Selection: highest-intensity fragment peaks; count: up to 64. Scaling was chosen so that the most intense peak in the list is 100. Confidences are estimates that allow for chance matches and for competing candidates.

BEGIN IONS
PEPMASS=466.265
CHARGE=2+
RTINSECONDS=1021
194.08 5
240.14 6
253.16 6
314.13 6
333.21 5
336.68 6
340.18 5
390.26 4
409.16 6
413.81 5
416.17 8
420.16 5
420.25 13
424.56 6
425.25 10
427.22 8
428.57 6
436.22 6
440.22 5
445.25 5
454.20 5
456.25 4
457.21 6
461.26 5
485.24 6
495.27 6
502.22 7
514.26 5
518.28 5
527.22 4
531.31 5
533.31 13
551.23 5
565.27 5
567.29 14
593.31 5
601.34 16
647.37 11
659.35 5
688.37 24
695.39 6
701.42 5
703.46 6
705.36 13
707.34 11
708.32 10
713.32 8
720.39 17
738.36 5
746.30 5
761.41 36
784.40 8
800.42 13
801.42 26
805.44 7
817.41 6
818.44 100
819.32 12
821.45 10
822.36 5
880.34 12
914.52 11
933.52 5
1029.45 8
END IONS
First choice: IGNNLSVSK
Confidence: 99%
Also possible: none close
Mods: none | Formula: C39H70N12O14 | Backbone bonds with an ion: 5 of 8 | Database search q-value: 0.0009
Peak identities: 333.21: y3; 420.25: y4; 647.37: y6; 761.41: y7; 818.44: y8

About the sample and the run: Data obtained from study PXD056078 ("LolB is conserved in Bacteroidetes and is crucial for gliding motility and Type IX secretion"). The sample was prepared from Flavobacterium johnsoniae. The digest was prepared with trypsin. These spectra were measured on timsTOF Pro.